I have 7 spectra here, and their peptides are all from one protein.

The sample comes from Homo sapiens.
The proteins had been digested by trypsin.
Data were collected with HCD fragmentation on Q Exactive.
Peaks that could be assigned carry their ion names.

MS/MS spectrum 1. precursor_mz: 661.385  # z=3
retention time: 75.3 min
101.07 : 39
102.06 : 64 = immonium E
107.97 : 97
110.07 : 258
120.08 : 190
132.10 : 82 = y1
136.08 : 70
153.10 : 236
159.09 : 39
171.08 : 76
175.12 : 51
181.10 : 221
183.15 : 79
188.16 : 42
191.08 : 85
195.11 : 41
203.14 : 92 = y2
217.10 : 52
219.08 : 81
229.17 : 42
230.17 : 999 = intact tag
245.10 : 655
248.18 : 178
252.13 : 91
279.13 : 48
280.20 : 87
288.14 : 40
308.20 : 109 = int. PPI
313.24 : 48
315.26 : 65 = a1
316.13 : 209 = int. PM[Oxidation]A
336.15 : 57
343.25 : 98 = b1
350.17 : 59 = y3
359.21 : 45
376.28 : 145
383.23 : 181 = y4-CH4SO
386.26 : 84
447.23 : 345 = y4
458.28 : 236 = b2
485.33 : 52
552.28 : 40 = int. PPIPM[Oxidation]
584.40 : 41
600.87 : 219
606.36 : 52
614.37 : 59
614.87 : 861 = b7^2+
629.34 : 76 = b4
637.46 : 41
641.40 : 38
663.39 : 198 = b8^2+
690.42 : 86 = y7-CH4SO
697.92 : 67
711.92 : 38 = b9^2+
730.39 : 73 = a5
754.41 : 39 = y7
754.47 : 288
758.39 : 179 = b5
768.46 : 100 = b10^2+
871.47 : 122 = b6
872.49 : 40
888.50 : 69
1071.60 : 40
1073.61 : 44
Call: [TMT6plex]-LDGNEIK[TMT6plex]PPIPM[Oxidation]AL
Reliability: fairly high
Other contenders: [TMT6plex]-LDGNEIK[TMT6plex]PPIP[Oxidation]MAL, very low
Positional isomers that this scan does not fully resolve.

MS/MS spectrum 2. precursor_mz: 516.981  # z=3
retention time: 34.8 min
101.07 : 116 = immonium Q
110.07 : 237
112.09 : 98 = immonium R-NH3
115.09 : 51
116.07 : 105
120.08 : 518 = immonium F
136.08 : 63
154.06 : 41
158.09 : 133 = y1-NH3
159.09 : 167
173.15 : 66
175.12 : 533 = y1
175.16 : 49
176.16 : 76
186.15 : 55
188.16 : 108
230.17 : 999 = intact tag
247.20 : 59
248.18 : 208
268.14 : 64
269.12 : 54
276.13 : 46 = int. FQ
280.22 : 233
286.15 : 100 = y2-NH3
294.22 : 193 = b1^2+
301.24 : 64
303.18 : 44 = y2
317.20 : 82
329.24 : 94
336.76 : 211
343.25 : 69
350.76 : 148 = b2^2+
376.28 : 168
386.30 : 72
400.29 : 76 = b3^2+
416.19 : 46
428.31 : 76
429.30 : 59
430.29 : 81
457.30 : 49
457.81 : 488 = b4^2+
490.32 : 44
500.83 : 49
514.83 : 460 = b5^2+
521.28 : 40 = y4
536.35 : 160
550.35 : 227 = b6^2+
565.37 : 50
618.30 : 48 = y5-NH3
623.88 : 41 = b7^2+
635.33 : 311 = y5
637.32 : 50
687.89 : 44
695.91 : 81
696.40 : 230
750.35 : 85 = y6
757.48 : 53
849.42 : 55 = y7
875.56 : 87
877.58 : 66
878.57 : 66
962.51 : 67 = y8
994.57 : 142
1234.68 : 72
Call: [TMT6plex]-K[TMT6plex]LVDNAFQR
Reliability: high

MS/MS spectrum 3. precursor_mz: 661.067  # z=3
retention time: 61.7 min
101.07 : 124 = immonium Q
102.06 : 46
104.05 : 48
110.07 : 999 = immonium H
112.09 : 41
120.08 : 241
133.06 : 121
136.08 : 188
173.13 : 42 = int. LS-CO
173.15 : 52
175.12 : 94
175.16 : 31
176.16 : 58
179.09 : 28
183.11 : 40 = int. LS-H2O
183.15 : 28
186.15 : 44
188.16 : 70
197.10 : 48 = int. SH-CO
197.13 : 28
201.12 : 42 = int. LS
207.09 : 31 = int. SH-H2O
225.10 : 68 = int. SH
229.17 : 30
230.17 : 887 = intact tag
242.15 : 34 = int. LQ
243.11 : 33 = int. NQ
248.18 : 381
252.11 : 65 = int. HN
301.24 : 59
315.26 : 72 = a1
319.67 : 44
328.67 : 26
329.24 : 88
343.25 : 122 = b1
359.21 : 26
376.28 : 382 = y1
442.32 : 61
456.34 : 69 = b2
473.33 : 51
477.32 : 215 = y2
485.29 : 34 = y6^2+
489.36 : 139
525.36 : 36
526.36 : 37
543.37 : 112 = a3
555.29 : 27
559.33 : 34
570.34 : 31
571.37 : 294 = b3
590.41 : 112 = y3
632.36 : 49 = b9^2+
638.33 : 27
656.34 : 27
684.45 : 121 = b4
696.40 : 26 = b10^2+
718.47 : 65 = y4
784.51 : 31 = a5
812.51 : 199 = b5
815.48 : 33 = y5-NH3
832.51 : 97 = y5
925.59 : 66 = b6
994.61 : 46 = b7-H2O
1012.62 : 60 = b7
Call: [TMT6plex]-ILDLQLSHNQLTK[TMT6plex]
Reliability: high

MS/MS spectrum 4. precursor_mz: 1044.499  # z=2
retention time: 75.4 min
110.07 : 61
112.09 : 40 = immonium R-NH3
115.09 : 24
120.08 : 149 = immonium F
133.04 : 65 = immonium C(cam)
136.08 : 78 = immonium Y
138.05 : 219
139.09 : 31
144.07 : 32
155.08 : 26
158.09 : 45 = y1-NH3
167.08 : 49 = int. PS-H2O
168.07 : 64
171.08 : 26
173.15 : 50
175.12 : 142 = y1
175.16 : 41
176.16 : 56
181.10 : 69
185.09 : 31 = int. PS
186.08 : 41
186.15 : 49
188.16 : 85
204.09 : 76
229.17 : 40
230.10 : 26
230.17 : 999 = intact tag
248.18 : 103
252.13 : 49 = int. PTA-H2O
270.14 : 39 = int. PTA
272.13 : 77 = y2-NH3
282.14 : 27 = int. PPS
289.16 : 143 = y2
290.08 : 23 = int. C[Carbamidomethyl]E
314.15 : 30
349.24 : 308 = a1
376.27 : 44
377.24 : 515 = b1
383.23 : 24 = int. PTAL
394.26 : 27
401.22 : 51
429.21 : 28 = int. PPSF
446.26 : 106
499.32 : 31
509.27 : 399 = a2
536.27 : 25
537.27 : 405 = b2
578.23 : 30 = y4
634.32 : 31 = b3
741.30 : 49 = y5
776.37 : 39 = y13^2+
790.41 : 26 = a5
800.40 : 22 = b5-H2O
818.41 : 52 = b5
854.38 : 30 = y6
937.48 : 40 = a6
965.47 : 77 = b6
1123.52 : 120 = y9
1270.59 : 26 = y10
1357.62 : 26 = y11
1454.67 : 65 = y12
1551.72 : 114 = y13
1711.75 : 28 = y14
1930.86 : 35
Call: [TMT6plex]-FC[Carbamidomethyl]PPSFPTALYC[Carbamidomethyl]ENR
Reliability: high

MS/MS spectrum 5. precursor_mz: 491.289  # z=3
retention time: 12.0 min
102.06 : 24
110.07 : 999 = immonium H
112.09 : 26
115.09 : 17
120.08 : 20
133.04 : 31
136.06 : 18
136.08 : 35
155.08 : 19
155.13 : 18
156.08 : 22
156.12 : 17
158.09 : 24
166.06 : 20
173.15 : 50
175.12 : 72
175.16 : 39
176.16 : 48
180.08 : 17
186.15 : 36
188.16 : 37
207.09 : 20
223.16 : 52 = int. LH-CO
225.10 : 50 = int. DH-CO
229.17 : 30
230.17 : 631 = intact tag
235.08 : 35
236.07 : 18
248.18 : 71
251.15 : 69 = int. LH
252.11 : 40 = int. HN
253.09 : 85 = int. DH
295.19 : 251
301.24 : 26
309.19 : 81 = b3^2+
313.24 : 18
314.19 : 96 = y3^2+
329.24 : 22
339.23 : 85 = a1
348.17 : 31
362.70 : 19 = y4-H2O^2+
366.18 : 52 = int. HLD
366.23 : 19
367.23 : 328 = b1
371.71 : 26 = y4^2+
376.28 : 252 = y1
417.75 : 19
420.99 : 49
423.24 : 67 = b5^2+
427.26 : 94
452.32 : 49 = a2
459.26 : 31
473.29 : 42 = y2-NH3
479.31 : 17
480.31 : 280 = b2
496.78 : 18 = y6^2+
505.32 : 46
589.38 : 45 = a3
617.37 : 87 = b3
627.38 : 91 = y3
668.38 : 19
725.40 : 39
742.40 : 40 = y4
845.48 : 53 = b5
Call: [TMT6plex]-HLHLDHNK[TMT6plex]
Reliability: high

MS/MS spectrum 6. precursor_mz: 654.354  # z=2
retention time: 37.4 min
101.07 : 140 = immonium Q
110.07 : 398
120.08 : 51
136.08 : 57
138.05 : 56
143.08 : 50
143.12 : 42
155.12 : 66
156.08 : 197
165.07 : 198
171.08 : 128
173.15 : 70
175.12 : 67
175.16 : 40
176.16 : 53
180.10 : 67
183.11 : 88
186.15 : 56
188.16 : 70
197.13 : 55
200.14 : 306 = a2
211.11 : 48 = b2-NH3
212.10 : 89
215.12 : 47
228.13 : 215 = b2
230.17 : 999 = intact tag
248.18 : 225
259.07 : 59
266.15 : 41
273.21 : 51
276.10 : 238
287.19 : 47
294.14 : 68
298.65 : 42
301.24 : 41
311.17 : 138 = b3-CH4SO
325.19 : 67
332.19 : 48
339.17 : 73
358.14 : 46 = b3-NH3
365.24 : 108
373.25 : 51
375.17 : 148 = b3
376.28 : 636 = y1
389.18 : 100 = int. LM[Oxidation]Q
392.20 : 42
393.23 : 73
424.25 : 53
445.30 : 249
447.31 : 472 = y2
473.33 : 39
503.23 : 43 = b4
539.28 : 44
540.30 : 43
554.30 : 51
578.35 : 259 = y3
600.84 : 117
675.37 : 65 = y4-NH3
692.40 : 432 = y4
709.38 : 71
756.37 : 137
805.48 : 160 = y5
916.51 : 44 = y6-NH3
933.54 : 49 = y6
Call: NLM[Oxidation]QLNMAK[TMT6plex]
Reliability: high

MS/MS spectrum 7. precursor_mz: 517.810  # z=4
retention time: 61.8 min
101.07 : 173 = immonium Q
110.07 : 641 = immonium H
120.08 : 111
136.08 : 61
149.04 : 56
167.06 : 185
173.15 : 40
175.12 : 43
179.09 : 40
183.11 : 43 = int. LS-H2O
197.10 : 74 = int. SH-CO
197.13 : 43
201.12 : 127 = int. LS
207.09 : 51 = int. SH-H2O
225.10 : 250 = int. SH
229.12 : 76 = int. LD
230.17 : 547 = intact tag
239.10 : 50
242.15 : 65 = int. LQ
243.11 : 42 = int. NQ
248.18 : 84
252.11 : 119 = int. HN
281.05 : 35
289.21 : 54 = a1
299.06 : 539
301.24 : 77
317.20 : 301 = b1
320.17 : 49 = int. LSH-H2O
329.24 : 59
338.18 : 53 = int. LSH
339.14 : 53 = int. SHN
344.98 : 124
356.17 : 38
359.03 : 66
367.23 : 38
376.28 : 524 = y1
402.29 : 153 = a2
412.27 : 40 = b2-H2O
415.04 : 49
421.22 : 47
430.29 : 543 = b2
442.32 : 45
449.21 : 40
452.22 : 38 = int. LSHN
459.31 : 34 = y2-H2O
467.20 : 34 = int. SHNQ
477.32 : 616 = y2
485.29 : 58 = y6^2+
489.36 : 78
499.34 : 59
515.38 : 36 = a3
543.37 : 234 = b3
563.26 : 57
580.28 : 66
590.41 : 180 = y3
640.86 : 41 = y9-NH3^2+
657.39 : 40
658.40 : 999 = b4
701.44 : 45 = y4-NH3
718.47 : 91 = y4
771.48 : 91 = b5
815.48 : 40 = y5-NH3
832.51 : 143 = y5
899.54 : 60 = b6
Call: [TMT6plex]-SILDLQLSHNQLTK[TMT6plex]
Reliability: high

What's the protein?
Keratocan (KERA, O60938).

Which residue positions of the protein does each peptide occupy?
FCPPSFPTALYCENR (47-61), KLVDNAFQR (177-185), NLMQLNMAK (193-201), SILDLQLSHNQLTK (263-276), ILDLQLSHNQLTK (264-276), HLHLDHNK (286-293), LDGNEIKPPIPMAL (327-340).

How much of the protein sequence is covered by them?
69 of 352 residues covered (20%).